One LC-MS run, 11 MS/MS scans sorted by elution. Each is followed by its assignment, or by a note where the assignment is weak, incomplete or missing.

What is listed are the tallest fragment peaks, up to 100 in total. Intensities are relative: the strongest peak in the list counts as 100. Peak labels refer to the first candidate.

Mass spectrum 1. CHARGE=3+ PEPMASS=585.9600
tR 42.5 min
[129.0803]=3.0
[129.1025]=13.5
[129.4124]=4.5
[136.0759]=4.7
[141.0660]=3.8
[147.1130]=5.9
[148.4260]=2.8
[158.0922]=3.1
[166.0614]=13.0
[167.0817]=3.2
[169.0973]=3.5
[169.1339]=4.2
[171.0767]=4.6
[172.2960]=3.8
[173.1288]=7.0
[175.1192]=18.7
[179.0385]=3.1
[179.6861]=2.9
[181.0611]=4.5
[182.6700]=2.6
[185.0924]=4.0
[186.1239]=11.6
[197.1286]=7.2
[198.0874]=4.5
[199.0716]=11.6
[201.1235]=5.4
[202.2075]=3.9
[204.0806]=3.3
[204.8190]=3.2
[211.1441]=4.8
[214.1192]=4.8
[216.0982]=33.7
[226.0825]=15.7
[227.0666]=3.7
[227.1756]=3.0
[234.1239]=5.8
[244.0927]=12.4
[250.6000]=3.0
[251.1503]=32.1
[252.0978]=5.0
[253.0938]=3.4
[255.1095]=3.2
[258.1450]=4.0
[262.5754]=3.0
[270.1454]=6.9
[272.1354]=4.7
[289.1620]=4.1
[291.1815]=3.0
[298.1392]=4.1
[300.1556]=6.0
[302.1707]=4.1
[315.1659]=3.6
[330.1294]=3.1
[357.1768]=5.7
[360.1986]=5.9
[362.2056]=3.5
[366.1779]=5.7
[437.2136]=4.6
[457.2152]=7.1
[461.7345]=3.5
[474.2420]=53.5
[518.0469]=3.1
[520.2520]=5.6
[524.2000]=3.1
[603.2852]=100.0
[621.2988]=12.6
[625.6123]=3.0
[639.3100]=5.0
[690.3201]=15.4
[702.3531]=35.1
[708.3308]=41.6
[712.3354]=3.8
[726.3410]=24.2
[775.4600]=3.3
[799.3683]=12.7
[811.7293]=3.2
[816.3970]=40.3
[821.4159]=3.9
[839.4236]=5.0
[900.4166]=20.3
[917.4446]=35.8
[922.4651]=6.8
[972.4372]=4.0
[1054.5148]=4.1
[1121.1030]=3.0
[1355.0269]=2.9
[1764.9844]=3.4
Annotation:
- y5, 603.2852
- y4, 474.2420
- b7-H2O, 708.3308
- y7, 816.3970
- y8, 917.4446
- y6, 702.3531
- internal TN, 216.0982
- b2, 251.1503
- b7, 726.3410
- y8-NH3, 900.4166
- y1, 175.1192
- internal EN-H2O, 226.0825
- b13-NH3++, 690.3201
- y7-NH3, 799.3683
- b6-H2O, 621.2988
- internal EN, 244.0927
- internal NV-CO, 186.1239
- y4-NH3, 457.2152
- internal SI-CO, 173.1288
- b9-H2O, 922.4651
- y3, 360.1986
- b3, 366.1779
- b5-H2O, 520.2520
- internal SI, 201.1235
- b6, 639.3100
- b8, 839.4236
- internal NV, 214.1192
- y2-NH3, 272.1354
- b4, 437.2136
- internal TN-H2O, 198.0874
- y2, 289.1620
- b10, 1054.5148
- internal TSI, 302.1707
- b8-H2O, 821.4159
- internal TNV, 315.1659
- b9-H2O++, 461.7345
- internal HD, 253.0938
- y1-NH3, 158.0922
Possible peptides: {"IHDATTSITNVENANR": 0.99}
Intensity explained: 74%

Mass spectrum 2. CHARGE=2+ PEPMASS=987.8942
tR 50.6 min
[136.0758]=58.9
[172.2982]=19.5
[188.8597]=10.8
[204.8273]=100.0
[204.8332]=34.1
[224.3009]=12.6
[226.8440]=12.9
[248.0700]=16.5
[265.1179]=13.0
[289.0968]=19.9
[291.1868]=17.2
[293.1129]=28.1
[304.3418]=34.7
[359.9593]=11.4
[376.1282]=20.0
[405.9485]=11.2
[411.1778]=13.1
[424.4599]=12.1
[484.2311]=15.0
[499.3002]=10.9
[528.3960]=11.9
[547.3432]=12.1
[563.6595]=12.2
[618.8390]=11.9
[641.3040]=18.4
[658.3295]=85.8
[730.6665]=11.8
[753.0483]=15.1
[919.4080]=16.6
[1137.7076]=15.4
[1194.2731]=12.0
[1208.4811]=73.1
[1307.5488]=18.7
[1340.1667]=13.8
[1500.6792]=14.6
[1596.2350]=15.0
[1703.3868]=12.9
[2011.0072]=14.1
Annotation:
- y5, 658.3295
- y9, 1208.4811
- immonium Y, 136.0758
- b2, 293.1129
- internal SC[Carbamidomethyl]Q, 376.1282
- y10, 1307.5488
- y5-NH3, 641.3040
- y7, 919.4080
- a2, 265.1179
Possible peptides: {"YESC[Carbamidomethyl]QVC[Carbamidomethyl]EC[Carbamidomethyl]TPNNWK": 0.90}
Intensity explained: 39%

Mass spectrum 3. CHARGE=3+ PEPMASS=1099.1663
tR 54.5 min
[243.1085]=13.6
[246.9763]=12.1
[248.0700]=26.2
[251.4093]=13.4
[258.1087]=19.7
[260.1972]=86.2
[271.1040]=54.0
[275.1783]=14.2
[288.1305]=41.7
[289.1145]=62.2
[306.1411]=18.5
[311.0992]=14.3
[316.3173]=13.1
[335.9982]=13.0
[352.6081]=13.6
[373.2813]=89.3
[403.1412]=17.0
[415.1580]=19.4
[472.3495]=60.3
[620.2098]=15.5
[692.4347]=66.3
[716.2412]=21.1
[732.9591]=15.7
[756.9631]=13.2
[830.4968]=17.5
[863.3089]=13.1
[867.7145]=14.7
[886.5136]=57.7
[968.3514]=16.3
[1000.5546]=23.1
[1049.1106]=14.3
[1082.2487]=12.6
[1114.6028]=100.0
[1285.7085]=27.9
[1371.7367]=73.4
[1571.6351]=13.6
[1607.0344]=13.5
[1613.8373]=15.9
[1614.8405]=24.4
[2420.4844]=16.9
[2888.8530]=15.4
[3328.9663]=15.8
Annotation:
- y10, 1114.6028
- y3, 373.2813
- y2, 260.1972
- y13, 1371.7367
- y6, 692.4347
- b3, 289.1145
- y4, 472.3495
- y8, 886.5136
- b3-H2O, 271.1040
- internal SC[Carbamidomethyl], 248.0700
- y15 13C, 1614.8405
- y9, 1000.5546
- b9-H2O, 716.2412
- internal QE, 258.1087
- b11, 968.3514
- y15, 1613.8373
- b7, 620.2098
- internal NQ, 243.1085
Possible peptides: {"SNSC[Carbamidomethyl]GGGGGSFNGGQEQTNQSGINNGHGYVIIK": 0.90}
Intensity explained: 68%

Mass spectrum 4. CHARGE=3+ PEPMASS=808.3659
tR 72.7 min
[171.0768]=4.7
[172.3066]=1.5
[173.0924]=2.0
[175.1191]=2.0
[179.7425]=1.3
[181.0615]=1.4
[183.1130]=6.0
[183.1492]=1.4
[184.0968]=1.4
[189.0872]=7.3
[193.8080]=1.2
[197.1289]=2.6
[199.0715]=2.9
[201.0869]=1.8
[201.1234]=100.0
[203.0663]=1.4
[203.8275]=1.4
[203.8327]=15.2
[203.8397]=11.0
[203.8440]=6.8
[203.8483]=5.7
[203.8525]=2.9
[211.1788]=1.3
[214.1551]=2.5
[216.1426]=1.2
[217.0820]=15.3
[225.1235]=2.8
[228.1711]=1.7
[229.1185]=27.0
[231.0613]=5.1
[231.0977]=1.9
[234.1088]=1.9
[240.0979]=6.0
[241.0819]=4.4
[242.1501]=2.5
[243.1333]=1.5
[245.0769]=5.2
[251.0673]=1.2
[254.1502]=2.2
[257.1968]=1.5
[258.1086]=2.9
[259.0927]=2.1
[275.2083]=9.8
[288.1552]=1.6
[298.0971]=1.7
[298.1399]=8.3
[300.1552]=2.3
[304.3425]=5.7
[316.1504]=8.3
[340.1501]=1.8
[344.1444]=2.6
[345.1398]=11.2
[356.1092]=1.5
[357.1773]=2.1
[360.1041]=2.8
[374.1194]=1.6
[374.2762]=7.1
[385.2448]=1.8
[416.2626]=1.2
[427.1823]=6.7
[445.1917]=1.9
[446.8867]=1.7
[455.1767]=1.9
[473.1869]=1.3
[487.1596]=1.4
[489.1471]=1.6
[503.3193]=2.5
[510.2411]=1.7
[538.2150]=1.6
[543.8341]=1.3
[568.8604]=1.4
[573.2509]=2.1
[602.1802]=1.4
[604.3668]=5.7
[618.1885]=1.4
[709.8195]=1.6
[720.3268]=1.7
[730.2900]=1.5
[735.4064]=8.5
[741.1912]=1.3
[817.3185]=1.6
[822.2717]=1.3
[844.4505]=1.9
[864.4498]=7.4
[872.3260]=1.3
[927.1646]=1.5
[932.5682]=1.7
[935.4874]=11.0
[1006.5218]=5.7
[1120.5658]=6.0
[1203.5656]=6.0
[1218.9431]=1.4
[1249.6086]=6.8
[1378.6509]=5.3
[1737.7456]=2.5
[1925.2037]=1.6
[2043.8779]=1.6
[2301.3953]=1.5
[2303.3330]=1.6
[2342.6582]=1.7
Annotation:
- a2, 201.1234
- b2, 229.1185
- internal SE, 217.0820
- internal SEQ, 345.1398
- y8, 935.4874
- y2, 275.2083
- y6, 735.4064
- b3-H2O, 298.1399
- b3, 316.1504
- y7, 864.4498
- internal SE-CO, 189.0872
- y3, 374.2762
- y11, 1249.6086
- b4-H2O, 427.1823
- internal EQ-H2O, 240.0979
- y10, 1120.5658
- y5, 604.3668
- y9, 1006.5218
- y12, 1378.6509
- internal DE, 245.0769
- internal DD, 231.0613
- internal EE-H2O, 241.0819
- internal SE-H2O, 199.0715
- internal EQ, 258.1086
- internal DDE, 360.1041
- internal LDD, 344.1444
- y4, 503.3193
- internal QL, 242.1501
- internal QL-CO, 214.1551
- y15, 1737.7456
- internal EE, 259.0927
- internal QLD, 357.1773
- b5, 573.2509
- internal AE-CO, 173.0924
- b4, 445.1917
- internal TE, 231.0977
- internal AE, 201.0869
- internal VK, 228.1711
- internal DEE, 374.1194
- internal DDEE, 489.1471
- a3, 288.1552
- y2-H2O, 257.1968
- internal DEE-H2O, 356.1092
- internal DD-CO, 203.0663
- internal LDDE, 473.1869
Possible peptides: {"DLSEQLDDEEENAAEMTEVKK": 0.99}
Intensity explained: 70%

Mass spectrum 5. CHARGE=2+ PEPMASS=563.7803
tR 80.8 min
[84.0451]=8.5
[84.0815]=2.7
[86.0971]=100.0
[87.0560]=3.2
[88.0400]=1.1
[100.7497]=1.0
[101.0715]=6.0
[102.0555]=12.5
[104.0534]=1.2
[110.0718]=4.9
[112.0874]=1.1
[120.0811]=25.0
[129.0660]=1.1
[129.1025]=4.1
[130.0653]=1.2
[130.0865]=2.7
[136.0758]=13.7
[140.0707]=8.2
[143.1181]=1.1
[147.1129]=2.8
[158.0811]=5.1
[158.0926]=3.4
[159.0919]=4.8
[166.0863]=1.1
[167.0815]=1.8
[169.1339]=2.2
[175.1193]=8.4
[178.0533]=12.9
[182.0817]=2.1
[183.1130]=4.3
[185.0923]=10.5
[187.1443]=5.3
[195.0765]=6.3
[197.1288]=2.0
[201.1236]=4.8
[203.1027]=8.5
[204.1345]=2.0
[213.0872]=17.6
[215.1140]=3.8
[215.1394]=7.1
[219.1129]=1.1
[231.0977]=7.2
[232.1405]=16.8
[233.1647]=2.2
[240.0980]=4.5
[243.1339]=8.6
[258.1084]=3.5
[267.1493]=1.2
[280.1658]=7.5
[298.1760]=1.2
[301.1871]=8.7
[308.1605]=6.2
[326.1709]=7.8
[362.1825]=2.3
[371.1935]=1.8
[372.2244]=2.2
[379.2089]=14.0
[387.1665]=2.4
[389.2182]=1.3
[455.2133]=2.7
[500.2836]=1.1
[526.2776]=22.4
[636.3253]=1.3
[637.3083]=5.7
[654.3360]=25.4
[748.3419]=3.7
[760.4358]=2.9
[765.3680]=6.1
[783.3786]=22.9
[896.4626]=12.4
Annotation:
- immonium L/I, 86.0971
- y5, 654.3360
- immonium F, 120.0811
- y6, 783.3786
- y4, 526.2776
- b2-H2O, 213.0872
- y2, 232.1405
- y3, 379.2089
- a1, 102.0555
- y7, 896.4626
- internal LE, 243.1339
- a2, 203.1027
- immonium E-H2O, 84.0451
- y1, 175.1193
- b3-H2O, 326.1709
- b2, 231.0977
- internal TL, 215.1394
- y6-H2O, 765.3680
- immonium Q, 101.0715
- y5-NH3, 637.3083
- internal TL-CO, 187.1443
- internal EQ-H2O, 240.0980
- y2-NH3, 215.1140
- internal EQ, 258.1084
- y1-NH3, 158.0926
- b4-H2O, 455.2133
- y3-NH3, 362.1825
- internal TL-H2O, 197.1288
- internal LEQ, 371.1935
- immonium R-NH3, 112.0874
Possible peptides: {"ETLEQFFGR": 0.99}
Intensity explained: 71%

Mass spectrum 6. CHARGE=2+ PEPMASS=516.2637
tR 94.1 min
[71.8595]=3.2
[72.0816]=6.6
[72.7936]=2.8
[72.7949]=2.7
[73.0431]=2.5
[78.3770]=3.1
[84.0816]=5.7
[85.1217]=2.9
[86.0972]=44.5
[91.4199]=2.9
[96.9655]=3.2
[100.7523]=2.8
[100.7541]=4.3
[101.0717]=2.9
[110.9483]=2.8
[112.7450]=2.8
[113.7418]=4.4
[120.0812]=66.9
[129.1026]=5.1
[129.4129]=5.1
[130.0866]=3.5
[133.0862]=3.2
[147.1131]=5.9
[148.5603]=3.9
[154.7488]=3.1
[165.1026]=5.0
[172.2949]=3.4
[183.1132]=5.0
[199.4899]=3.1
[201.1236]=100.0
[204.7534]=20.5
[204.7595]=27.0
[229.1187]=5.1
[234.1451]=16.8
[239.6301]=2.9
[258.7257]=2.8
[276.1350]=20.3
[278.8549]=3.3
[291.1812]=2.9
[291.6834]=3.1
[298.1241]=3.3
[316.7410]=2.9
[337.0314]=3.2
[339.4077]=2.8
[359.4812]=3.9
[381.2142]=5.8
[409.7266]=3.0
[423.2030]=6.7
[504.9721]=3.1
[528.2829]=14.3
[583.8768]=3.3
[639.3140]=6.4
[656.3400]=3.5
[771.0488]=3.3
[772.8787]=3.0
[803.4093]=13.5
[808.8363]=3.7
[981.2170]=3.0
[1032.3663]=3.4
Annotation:
- a2, 201.1236
- immonium F, 120.0812
- immonium L/I, 86.0972
- internal FQ, 276.1350
- y2, 234.1451
- y4, 528.2829
- y6, 803.4093
- internal FQF, 423.2030
- y5-NH3, 639.3140
- y1, 147.1131
- y3, 381.2142
- immonium K-NH3, 84.0816
- y1-H2O, 129.1026
- b2, 229.1187
- y5, 656.3400
- y1-NH3, 130.0866
- immonium Q, 101.0717
Possible peptides: {"DLFQFFSK": 0.99}
Intensity explained: 64%

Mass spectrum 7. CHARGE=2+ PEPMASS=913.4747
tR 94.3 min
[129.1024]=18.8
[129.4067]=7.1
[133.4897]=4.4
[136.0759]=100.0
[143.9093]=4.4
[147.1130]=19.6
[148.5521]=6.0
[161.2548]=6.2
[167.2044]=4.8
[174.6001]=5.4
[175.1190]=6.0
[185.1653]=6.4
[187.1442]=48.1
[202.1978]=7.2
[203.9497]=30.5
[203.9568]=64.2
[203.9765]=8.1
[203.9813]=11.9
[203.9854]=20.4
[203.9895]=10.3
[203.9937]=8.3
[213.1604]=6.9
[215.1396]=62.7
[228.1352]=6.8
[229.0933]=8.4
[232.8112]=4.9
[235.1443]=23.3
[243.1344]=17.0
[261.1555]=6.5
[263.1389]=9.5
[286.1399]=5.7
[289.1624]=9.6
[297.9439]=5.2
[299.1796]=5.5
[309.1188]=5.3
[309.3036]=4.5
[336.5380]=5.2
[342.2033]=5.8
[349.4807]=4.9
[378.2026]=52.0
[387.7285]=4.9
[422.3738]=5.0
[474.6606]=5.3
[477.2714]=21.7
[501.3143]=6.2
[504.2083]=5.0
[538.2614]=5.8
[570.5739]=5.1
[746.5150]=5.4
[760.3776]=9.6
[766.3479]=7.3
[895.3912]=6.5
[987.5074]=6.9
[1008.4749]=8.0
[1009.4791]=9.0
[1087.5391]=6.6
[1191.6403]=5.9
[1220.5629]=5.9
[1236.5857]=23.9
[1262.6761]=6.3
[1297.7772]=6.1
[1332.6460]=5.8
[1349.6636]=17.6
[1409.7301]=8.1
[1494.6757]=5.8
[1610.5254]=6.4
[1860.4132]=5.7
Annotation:
- immonium Y, 136.0759
- b2, 215.1396
- b3, 378.2026
- a2, 187.1442
- y10, 1236.5857
- internal YV-CO, 235.1443
- b4, 477.2714
- y1, 147.1130
- y1-H2O, 129.1024
- y11, 1349.6636
- internal IE, 243.1344
- internal YV, 263.1389
- y8 13C, 1009.4791
- internal NN, 229.0933
- y8, 1008.4749
- y6, 766.3479
- internal VI, 213.1604
- y2, 261.1555
- y7, 895.3912
- internal VI-CO, 185.1653
- y11-NH3, 1332.6460
- y4, 538.2614
- internal VIE, 342.2033
Possible peptides: {"TLYVIEVLENNNYNK": 0.99}
Intensity explained: 57%

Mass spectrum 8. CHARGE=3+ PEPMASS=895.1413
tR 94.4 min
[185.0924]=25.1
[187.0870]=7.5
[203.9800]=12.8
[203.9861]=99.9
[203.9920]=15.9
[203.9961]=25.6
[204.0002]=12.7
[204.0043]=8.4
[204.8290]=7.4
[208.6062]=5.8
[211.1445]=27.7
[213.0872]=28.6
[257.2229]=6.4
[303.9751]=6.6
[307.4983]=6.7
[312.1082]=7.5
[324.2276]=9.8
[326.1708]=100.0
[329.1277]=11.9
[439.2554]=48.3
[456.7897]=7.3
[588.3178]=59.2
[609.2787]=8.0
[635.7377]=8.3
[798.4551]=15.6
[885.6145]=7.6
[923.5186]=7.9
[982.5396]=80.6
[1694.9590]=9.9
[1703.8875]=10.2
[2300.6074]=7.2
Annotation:
- b3, 326.1708
- y9, 982.5396
- y5, 588.3178
- b4, 439.2554
- b2, 213.0872
- internal PL, 211.1445
- a2, 185.0924
- y7, 798.4551
- internal PAC[Carbamidomethyl], 329.1277
- y15, 1703.8875
- internal PLL, 324.2276
- internal PPWNN, 609.2787
Possible peptides: {"DPLLIYQHPPWNNIPSPLPAC[Carbamidomethyl]IK": 0.90}
Intensity explained: 61%

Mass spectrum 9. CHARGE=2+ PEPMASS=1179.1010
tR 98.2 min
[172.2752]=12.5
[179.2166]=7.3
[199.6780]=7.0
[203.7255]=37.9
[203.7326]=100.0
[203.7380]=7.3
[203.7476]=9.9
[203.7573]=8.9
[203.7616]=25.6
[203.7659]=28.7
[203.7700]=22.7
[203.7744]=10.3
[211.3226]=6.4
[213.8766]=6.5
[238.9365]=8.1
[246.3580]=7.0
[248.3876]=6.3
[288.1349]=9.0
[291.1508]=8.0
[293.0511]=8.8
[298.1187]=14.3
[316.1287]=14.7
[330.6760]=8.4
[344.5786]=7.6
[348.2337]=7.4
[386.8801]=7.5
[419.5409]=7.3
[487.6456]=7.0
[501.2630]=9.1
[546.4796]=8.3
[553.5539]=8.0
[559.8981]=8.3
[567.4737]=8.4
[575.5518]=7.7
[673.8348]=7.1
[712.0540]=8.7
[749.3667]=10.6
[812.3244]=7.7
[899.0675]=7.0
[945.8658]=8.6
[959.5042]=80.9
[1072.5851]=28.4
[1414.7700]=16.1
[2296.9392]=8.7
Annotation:
- y9, 959.5042
- y10, 1072.5851
- y14, 1414.7700
- b2, 316.1287
- b2-H2O, 298.1187
- y7, 749.3667
- a2, 288.1349
- b7-H2O, 812.3244
Possible peptides: {"EWVDANDIGATIIPLSGELESK": 0.60, "something else": 0.40}

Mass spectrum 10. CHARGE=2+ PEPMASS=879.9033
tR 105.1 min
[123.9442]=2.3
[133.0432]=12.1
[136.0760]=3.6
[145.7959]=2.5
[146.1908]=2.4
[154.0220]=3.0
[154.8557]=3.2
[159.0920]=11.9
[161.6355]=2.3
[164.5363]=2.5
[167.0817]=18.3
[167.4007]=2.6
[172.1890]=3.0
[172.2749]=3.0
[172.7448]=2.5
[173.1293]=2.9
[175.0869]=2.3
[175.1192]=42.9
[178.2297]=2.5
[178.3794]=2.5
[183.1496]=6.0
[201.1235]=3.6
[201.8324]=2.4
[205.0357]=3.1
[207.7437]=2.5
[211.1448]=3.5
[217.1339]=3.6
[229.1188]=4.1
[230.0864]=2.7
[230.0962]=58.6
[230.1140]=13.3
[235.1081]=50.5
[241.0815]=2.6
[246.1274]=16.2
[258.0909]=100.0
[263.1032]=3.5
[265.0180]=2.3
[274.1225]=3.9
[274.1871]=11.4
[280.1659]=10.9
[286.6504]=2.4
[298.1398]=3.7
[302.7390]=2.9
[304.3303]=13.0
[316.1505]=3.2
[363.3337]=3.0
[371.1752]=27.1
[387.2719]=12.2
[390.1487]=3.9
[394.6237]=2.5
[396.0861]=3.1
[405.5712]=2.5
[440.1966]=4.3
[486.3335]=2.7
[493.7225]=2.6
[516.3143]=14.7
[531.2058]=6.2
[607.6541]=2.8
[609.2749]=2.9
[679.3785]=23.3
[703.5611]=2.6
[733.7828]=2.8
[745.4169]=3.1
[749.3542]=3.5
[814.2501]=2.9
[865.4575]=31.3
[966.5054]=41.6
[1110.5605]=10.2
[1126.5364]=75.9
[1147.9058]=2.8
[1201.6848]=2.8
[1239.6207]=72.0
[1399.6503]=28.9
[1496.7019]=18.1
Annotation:
- internal PC[Carbamidomethyl], 258.0909
- y8, 1126.5364
- y9, 1239.6207
- internal PC[Carbamidomethyl]-CO, 230.0962
- a2, 235.1081
- y1, 175.1192
- y7, 966.5054
- y6, 865.4575
- y10, 1399.6503
- internal PC[Carbamidomethyl]L, 371.1752
- y5, 679.3785
- y11, 1496.7019
- internal C[Carbamidomethyl]L-CO, 246.1274
- y4, 516.3143
- y3, 387.2719
- immonium C(cam), 133.0432
- immonium W, 159.0920
- y2, 274.1871
- internal PC[Carbamidomethyl]LC[Carbamidomethyl], 531.2058
- internal C[Carbamidomethyl]L, 274.1225
- immonium Y, 136.0760
- b2, 263.1032
Possible peptides: {"DFPC[Carbamidomethyl]LC[Carbamidomethyl]TWYELVR": 0.99}
Intensity explained: 77%

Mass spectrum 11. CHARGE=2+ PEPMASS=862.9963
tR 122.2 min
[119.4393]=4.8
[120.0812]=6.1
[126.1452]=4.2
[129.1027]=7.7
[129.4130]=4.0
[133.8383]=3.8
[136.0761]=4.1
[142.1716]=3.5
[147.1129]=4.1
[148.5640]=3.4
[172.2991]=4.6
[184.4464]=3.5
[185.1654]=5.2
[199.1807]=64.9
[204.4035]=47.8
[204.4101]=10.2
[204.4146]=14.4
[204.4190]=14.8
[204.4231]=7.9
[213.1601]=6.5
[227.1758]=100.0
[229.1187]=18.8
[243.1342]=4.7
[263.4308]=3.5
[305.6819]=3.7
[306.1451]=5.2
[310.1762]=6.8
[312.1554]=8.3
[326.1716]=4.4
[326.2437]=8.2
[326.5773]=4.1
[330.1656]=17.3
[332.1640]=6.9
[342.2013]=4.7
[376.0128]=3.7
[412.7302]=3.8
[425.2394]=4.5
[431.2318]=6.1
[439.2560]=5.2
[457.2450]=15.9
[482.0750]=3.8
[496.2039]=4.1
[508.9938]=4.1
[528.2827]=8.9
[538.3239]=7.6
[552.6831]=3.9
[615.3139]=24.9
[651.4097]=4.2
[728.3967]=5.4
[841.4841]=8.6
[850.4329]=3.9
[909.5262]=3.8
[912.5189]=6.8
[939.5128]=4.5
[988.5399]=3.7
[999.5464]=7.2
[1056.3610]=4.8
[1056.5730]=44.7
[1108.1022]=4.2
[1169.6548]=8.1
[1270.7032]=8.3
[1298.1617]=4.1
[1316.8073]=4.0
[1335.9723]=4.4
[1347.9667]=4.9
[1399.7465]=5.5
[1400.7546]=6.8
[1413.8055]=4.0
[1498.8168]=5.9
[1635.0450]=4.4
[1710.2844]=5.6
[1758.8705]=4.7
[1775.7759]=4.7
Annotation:
- b2, 227.1758
- a2, 199.1807
- internal VET, 330.1656
- y3, 457.2450
- y4, 528.2827
- y12, 1270.7032
- internal VET-H2O, 312.1554
- b3, 326.2437
- y11, 1169.6548
- y1-H2O, 129.1027
- b5-H2O, 538.3239
- y2, 310.1762
- y13 13C, 1400.7546
- immonium F, 120.0812
- y14, 1498.8168
- y13, 1399.7465
- internal LVE, 342.2013
- immonium Y, 136.0761
- y1, 147.1129
Possible peptides: {"LLVETVGSALITAFYK": 0.99}
Intensity explained: 43%

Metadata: enzyme=trypsin. Measured on Q Exactive.